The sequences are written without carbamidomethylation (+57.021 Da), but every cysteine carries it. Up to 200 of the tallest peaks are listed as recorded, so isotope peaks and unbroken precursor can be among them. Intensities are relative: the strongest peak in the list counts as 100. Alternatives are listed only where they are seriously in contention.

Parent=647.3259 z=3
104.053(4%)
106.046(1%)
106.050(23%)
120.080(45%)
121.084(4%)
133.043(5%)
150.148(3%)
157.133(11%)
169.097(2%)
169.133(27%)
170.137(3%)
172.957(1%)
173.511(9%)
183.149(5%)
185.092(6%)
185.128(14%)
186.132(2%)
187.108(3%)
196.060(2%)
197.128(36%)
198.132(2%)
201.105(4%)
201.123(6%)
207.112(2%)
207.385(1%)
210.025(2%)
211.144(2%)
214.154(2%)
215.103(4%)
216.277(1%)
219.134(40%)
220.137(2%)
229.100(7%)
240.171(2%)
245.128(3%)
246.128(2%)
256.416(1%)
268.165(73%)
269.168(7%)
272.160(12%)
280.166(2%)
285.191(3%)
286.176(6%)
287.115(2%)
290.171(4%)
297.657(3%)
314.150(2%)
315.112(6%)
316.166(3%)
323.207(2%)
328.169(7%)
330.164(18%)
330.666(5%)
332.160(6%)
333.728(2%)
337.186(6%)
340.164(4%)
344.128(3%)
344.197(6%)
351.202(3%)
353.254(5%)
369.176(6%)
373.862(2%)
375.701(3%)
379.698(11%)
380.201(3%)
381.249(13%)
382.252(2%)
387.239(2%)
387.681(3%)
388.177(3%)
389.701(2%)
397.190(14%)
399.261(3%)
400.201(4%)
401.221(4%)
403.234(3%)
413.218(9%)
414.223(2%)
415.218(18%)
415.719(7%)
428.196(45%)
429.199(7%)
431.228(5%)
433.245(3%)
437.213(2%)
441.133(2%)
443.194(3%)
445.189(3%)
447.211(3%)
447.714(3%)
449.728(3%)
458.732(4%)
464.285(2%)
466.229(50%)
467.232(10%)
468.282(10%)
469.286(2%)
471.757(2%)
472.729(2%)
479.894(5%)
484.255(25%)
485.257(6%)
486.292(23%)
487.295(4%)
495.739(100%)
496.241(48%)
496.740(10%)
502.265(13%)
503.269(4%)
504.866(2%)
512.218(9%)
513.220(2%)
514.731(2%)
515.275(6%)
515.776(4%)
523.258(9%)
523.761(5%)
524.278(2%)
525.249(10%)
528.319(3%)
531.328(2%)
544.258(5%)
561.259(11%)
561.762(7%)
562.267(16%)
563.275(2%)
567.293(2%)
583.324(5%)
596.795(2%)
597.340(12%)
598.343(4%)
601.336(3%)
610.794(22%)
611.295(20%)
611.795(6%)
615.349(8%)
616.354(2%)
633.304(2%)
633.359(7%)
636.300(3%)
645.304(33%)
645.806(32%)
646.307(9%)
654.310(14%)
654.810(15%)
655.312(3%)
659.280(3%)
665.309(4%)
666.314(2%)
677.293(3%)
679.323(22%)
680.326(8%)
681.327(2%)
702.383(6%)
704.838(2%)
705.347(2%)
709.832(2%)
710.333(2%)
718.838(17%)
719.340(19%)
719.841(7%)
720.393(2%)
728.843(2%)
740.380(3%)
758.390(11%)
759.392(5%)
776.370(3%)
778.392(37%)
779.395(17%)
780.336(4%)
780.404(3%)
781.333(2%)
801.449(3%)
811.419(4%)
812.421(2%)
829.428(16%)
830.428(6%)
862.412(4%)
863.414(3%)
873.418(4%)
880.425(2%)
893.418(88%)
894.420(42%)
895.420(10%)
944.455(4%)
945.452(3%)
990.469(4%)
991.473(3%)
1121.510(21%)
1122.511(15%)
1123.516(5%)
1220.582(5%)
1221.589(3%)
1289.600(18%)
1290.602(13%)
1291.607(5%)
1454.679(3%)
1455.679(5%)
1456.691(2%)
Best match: LPGCPPGVDPMVSFPVALS (98%)
Mods: only the fixed ones
Chemical formula: C88H138N20O25S2
Share of listed intensity explained: 54%
Bond coverage: 15 of 18
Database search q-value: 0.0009
Measured neutral mass: 1938.956 Da
Order taken from the database: L1-P2, P6-G7, P15-V16
Interpreted peaks: 106.050: y1, 219.134: y2, 290.171: y3, 486.292: y5, 633.359: y6, 720.393: y7, 211.144: b2, 268.165: b3, 428.196: b4, 525.249: b5, 679.323: b7, 778.392: b8, 893.418: b9, 990.469: b10, 1121.510: b11, 1220.582: b12, 1454.679: b14, 201.123: y2-H2O, 272.160: y3-H2O, 468.282: y5-H2O, 615.349: y6-H2O, 702.383: y7-H2O, 801.449: y8-H2O, 1289.600: b13-H2O, 183.149: a2, 240.171: a3, 400.201: a4, 157.133: int AL-CO, 169.097: int VS-H2O, 169.133: int PV-CO, 185.128: int AL, 187.108: int VS, 197.128: int PV, 201.105: int PM-CO, 215.103: int VD, 229.100: int PM, 245.128: int FP, 314.150: int SFP-H2O, 315.112: int PGC, 328.169: int PMV, 332.160: int SFP, 344.128: int DPM, 344.197: int FPV, 351.202: int PPGV, 369.176: int PGVD, 381.249: int PVAL, 431.228: int VSFP, 443.194: int VDPM, 466.229: int PPGVD, 562.267: int PMVSF, 104.053: M immonium, 120.080: F immonium, 133.043: C(cam) immonium, 121.084: F immonium iso1, 170.137: int PV-CO iso1, 186.132: int AL iso1, 198.132: int PV iso1, 220.137: y2 iso1, 269.168: b3 iso1, 382.252: int PVAL iso1, 429.199: b4 iso1, 467.232: int PPGVD iso1, 469.286: y5-H2O iso1, 487.295: y5 iso1, 563.275: int PMVSF iso1, 616.354: y6-H2O iso1, 680.326: b7 iso1, 681.327: b7 iso2, 779.395: b8 iso1, 780.404: b8 iso2, 894.420: b9 iso1, 895.420: b9 iso2, 991.473: b10 iso1, 1122.511: b11 iso1, 1123.516: b11 iso2, 1221.589: b12 iso1, 1290.602: b13-H2O iso1, 1291.607: b13-H2O iso2, 1455.679: b14 iso1, 1456.691: b14 iso2

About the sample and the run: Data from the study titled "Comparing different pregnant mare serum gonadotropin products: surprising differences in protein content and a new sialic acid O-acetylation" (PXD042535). The origin of the sample is Equus caballus. Proteins were subjected to digestion with trypsin. Instrument = Q Exactive.